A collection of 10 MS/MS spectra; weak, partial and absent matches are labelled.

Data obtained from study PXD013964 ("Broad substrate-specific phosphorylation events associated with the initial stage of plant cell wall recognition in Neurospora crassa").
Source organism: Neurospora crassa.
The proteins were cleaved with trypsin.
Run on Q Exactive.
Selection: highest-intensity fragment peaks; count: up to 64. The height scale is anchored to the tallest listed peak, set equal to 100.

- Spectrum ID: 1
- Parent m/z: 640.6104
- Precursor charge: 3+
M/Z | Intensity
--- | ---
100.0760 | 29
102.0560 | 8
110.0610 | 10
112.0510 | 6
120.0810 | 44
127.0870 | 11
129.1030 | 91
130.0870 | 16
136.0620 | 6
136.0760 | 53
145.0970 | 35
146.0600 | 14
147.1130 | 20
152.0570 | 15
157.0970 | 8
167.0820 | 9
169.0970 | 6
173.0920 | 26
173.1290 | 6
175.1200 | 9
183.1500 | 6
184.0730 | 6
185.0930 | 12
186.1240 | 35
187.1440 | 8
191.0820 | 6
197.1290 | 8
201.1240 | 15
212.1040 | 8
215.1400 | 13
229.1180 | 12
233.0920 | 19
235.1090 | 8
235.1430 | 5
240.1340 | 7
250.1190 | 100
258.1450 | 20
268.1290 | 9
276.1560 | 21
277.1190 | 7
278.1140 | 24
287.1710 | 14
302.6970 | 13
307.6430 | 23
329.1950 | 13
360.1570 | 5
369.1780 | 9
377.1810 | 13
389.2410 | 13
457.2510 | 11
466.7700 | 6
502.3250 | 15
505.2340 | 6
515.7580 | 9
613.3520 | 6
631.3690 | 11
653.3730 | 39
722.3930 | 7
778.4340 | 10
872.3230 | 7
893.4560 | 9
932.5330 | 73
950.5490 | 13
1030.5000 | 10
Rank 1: ATPSTTDS[Phospho]ADDFELLEK - toss-up, 45%; or ATPS[Phospho]TTDSADDFELLEK - long shot, 25%; or ATPST[Phospho]TDSADDFELLEK - long shot, 10%; or ATPSTT[Phospho]DSADDFELLEK - long shot, 10%
Localization is not certain.
Neutral mass: 1918.809 Da
Marked peaks (first sequence):
147.11  y1
276.16  y2
389.24  y3
502.33  y4
631.37  y5
778.43  y6
893.46  y7
173.09  b2
129.10  y1-H2O
130.09  y1-NH3
258.15  y2-H2O
613.35  y5-H2O
145.10  a2
505.23  int(DFEL)
102.06  imm. E
120.08  imm. F

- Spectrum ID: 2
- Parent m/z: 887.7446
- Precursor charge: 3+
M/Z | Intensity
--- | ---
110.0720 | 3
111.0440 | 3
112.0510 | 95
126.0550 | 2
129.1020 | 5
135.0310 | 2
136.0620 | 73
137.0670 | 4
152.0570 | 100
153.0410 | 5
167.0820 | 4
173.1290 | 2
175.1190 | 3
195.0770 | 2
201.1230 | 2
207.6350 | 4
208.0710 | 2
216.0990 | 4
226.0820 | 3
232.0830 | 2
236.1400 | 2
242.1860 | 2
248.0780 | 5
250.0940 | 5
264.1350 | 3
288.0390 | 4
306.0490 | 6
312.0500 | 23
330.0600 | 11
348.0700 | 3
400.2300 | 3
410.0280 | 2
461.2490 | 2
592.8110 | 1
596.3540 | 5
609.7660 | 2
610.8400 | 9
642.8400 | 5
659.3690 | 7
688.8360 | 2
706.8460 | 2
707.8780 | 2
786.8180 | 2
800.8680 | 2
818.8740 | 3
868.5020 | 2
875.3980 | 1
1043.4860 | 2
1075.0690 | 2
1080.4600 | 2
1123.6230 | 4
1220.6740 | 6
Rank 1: NTT[Phospho]PGNRSTAPS[Phospho]PPPSAGSKPVPQR - likely, 70%; or NTTPGNRS[Phospho]TAPS[Phospho]PPPSAGSKPVPQR - long shot, 5%; or anything else - long shot, 25%
Localization is not certain.
Neutral mass: 2660.212 Da
Marked peaks (first sequence):
175.12  y1
400.23  y3
596.35  y5
868.50  y8
1123.62  y11
1220.67  y12
610.84  y12²⁺
659.37  y13²⁺
216.10  b2
1080.46  b10

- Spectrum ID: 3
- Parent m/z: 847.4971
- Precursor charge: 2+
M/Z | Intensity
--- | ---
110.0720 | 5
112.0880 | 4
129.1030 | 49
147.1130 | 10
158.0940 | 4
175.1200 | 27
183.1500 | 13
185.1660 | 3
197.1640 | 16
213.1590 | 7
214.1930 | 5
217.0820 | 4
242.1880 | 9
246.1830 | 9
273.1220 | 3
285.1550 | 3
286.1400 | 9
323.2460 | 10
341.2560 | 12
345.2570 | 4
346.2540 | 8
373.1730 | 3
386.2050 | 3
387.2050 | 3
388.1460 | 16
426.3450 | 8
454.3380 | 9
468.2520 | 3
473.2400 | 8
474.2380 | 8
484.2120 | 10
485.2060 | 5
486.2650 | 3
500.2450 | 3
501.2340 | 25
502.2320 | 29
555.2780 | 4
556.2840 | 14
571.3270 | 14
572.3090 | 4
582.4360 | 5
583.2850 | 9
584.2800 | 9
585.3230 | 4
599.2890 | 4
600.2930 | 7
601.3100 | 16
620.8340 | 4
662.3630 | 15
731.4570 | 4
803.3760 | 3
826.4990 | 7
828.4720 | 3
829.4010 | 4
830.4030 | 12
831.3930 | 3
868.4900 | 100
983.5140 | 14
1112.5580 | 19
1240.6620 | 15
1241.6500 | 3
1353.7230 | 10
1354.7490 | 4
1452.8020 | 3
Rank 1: KIVLKEDPSLPEAVR - near certain, 99%
Formula: C76H132N20O23
Neutral mass: 1692.980 Da
Residues whose order the peaks leave open: K1-I2, P8-L10, P11-V14
Marked peaks:
175.12  y1
571.33  y5
868.49  y8
983.51  y9
1112.56  y10
1240.66  y11
620.83  y11²⁺
1353.72  y12
1452.80  y13
242.19  b2
341.26  b3
454.34  b4
582.44  b5
826.50  b7
158.09  y1-NH3
323.25  b3-H2O
214.19  a2
426.35  a4
185.17  int(IV-CO)
213.16  int(IV)
373.17  int(KED)
112.09  imm. R-NH3

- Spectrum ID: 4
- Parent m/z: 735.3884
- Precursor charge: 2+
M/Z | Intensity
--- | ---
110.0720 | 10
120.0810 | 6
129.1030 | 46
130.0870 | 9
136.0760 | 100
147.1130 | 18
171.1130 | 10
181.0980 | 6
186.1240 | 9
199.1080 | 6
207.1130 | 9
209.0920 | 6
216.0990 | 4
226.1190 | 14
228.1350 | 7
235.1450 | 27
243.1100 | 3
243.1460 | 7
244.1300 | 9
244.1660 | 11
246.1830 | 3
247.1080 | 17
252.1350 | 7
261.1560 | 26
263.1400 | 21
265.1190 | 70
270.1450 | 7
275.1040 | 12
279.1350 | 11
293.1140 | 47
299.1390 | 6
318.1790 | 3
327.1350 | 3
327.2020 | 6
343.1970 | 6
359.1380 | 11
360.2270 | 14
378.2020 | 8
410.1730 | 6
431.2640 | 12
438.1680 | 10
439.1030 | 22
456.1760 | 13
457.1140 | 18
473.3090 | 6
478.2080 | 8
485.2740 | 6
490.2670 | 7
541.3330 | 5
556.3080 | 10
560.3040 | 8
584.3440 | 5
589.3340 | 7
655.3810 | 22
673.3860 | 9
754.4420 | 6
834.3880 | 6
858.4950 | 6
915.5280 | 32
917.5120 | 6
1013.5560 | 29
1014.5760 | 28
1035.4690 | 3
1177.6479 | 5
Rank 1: EYYVGGKLEAVNK - near certain, 99%
Formula: C67H104N16O21
Neutral mass: 1468.762 Da
Residues whose order the peaks leave open: E1-Y2, G6-K7
Marked peaks:
147.11  y1
261.16  y2
360.23  y3
431.26  y4
560.30  y5
673.39  y6
858.50  y8
915.53  y9
1177.65  y11
589.33  y11²⁺
293.11  b2
456.18  b3
129.10  y1-H2O
130.09  y1-NH3
243.15  y2-H2O
244.13  y2-NH3
343.20  y3-NH3
655.38  y6-H2O
275.10  b2-H2O
438.17  b3-H2O
265.12  a2
171.11  int(AV)
186.12  int(GK)
235.15  int(YV-CO)
263.14  int(YV)
299.14  int(YY-CO)
327.14  int(YY)
136.08  imm. Y

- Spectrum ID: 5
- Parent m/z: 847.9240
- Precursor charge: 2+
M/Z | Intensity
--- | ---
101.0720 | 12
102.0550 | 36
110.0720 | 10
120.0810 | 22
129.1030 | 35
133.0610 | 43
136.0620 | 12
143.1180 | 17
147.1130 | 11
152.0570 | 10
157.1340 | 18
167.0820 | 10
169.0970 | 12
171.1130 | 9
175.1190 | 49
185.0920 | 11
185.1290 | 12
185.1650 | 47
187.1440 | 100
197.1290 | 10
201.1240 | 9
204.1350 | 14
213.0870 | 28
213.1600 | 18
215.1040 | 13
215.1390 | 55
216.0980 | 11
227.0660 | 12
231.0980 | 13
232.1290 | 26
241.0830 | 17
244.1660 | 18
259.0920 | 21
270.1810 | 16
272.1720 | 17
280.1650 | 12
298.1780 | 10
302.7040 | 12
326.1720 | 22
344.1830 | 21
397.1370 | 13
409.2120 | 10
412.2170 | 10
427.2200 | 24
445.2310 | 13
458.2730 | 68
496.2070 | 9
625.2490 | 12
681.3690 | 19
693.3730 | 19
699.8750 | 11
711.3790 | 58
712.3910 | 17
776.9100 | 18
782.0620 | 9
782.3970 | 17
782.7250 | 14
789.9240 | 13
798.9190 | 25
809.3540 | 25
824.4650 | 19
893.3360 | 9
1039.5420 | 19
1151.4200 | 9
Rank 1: TIETLSQLPSS[Phospho]PSVR - likely, 80%; or TIETLSQLPS[Phospho]SPSVR - long shot, 20%
Localization is not certain.
Neutral mass: 1693.833 Da
Marked peaks (first sequence):
175.12  y1
458.27  y4
809.35  y7
215.14  b2
344.18  b3
445.23  b4
711.38  y7-H3PO4
824.47  y8-H3PO4
1039.54  y10-H3PO4
197.13  b2-H2O
326.17  b3-H2O
427.22  b4-H2O
187.14  a2
280.17  int(LPS-H2O)
298.18  int(LPS)
101.07  imm. Q
102.06  imm. E

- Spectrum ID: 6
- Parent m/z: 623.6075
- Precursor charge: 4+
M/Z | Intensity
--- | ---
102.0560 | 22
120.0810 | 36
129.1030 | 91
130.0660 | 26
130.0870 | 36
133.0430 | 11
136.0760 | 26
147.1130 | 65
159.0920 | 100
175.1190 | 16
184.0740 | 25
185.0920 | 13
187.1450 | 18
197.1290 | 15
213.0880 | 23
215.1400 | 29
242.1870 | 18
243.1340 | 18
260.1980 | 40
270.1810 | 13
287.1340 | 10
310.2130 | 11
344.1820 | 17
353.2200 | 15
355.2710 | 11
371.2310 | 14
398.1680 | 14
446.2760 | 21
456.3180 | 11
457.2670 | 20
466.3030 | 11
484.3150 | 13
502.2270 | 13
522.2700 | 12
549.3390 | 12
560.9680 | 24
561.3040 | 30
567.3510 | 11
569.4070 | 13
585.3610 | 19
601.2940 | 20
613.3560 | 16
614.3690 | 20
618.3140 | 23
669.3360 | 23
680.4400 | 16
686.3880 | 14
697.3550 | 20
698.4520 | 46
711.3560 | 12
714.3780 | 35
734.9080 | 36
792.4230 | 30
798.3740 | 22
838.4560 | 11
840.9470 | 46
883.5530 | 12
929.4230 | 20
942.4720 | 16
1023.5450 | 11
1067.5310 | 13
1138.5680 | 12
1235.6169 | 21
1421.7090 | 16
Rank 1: IKITLELPDGQWVDRLPAWIK - near certain, 99%
Formula: C118H187N29O30
Neutral mass: 2490.401 Da
Residues whose order the peaks leave open: I1-K2, G10-D14, R15-L16, P17-A18
Marked peaks:
147.11  y1
260.20  y2
446.28  y3
614.37  y5
883.55  y7
734.91  y12²⁺
792.42  y13²⁺
840.95  y14²⁺
560.97  y14³⁺
242.19  b2
355.27  b3
456.32  b4
569.41  b5
698.45  b6
129.10  y1-H2O
130.09  y1-NH3
680.44  b6-H2O
344.18  int(TLE)
398.17  int(PDGQ)
457.27  int(ITLE)
102.06  imm. E
159.09  imm. W
561.30  y14³⁺ iso1

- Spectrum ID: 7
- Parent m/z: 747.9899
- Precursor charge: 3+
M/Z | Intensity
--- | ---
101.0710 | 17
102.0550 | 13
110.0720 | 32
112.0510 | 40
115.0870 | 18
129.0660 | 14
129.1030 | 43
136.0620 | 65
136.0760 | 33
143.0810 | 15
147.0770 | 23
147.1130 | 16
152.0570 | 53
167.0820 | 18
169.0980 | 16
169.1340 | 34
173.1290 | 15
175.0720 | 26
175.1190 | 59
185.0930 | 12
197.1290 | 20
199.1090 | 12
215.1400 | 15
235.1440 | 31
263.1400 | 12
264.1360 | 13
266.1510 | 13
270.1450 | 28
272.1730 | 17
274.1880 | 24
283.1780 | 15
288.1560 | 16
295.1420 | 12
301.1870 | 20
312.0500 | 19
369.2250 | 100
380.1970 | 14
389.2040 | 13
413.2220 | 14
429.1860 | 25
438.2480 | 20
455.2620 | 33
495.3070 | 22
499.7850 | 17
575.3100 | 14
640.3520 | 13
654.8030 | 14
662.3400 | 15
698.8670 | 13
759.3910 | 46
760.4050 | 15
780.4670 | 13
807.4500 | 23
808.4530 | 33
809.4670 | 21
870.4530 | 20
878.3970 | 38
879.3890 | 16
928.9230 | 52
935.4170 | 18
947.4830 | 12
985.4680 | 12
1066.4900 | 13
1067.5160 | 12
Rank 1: SSITGYGREDMSTPSHS[Phospho]PPR - near certain, 98%
Formula: C89H141N28O36PS
Neutral mass: 2240.948 Da
Residues whose order the peaks leave open: G5-D10, M11-T13, P14-S17
Marked peaks:
175.12  y1
272.17  y2
369.23  y3
429.19  y7²⁺
175.07  b2
288.16  b3
389.20  b4
1066.49  b10
438.25  y4-H3PO4
575.31  y5-H3PO4
662.34  y6-H3PO4
759.39  y7-H3PO4
380.20  y7-H3PO4²⁺
947.48  y9-H3PO4
878.40  y16-H3PO4²⁺
928.92  y17-H3PO4²⁺
985.47  y18-H3PO4²⁺
270.15  b3-H2O
147.08  a2
167.08  int(PS-H2O)
185.09  int(PS)
197.13  int(IT-H2O)
199.11  int(TP)
215.14  int(IT)
102.06  imm. E
110.07  imm. H
136.08  imm. Y

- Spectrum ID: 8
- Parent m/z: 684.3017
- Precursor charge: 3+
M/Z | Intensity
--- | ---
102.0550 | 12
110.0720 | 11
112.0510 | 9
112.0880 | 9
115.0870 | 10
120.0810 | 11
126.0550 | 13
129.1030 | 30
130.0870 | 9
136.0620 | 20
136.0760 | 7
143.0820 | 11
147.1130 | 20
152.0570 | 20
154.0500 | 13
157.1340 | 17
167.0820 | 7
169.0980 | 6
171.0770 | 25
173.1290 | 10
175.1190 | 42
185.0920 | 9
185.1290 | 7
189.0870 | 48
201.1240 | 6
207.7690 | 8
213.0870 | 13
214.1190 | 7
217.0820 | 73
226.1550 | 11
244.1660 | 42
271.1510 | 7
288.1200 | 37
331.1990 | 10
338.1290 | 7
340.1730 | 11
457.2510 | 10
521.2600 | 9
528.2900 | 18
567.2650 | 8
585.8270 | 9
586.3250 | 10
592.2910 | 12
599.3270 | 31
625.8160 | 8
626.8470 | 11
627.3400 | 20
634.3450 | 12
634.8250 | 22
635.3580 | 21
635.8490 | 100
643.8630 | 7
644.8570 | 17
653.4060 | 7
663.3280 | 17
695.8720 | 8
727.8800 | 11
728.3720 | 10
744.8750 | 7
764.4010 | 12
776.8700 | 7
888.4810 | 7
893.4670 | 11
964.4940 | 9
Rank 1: SEAIAS[Phospho]SRNS[Phospho]PLSM[Oxidation]LSPK - toss-up, 40%; or SEAIASS[Phospho]RNS[Phospho]PLSM[Oxidation]LSPK - long shot, 25%; or SEAIASSRNS[Phospho]PLS[Phospho]M[Oxidation]LSPK - long shot, 10%; or anything else - long shot, 25%
Localization is not certain.
Neutral mass: 2049.883 Da
Marked peaks (first sequence):
147.11  y1
244.17  y2
331.20  y3
888.48  y8
217.08  b2
288.12  b3
129.10  y1-H2O
130.09  y1-NH3
226.16  y2-H2O
776.87  y14-H3PO4²⁺
189.09  a2
102.06  imm. E
112.09  imm. R-NH3

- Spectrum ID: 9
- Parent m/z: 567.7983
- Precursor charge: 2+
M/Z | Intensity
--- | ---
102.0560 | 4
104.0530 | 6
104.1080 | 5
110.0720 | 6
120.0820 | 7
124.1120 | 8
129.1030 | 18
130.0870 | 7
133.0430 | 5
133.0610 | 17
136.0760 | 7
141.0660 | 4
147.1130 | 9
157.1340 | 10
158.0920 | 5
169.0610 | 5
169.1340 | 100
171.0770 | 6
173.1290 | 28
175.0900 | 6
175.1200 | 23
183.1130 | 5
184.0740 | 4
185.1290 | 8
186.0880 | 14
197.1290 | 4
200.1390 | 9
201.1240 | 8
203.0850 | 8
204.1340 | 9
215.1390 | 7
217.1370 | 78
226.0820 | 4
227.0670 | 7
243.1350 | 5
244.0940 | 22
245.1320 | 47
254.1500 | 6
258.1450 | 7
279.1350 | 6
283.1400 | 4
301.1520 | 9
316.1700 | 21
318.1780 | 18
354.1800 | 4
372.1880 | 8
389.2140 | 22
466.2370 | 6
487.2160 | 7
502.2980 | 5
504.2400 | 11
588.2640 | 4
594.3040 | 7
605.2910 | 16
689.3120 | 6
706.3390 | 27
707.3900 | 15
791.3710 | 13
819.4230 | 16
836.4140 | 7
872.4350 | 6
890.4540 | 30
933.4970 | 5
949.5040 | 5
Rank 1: LMALTTDANGK - very likely, 90%
Formula: C47H83N13O17S
Neutral mass: 1133.582 Da
Residues whose order the peaks leave open: L1-M2
Marked peaks:
147.11  y1
204.13  y2
318.18  y3
389.21  y4
504.24  y5
605.29  y6
706.34  y7
819.42  y8
890.45  y9
245.13  b2
316.17  b3
129.10  y1-H2O
130.09  y1-NH3
301.15  y3-NH3
372.19  y4-NH3
487.22  y5-NH3
588.26  y6-NH3
689.31  y7-NH3
217.14  a2
157.13  int(AL-CO)
158.09  int(AN-CO)
175.09  int(MA-CO)
185.13  int(AL)
186.09  int(AN)
197.13  int(LT-H2O)
203.09  int(MA)
215.14  int(LT)
104.05  imm. M

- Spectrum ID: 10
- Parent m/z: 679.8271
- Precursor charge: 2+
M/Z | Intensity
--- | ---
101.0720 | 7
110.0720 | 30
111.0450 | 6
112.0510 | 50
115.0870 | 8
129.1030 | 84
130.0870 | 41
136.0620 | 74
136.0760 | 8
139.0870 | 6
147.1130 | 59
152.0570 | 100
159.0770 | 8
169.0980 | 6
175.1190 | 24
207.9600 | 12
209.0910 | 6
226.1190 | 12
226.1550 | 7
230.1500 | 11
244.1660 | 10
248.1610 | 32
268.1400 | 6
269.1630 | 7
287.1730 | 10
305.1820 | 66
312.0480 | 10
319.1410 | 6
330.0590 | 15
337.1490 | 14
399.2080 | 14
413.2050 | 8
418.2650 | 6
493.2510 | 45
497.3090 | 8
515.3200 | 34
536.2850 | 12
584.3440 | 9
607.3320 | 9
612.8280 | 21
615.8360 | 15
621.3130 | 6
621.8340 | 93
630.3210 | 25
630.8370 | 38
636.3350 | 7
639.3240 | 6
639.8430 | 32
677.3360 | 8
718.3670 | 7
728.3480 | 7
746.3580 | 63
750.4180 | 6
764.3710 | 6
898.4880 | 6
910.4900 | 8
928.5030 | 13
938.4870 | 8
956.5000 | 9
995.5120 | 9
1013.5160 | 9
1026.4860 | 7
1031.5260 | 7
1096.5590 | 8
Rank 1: [Gln->pyro-Glu]-QPQRPSS[Phospho]PLGTK - near certain, 98%
Formula: C55H92N17O21P
Neutral mass: 1357.640 Da
Residues whose order the peaks leave open: Q1-P2, P5-S6
Marked peaks:
147.11  y1
248.16  y2
305.18  y3
418.27  y4
515.32  y5
209.09  b2
337.15  b3
493.25  b4
677.34  b6
129.10  y1-H2O
130.09  y1-NH3
230.15  y2-H2O
287.17  y3-H2O
497.31  y5-H2O
584.34  y6-H3PO4
319.14  b3-H2O
746.36  b7-H3PO4
956.50  b9-H3PO4
1013.52  b10-H3PO4
630.84  precursor-H3PO4²⁺
101.07  imm. Q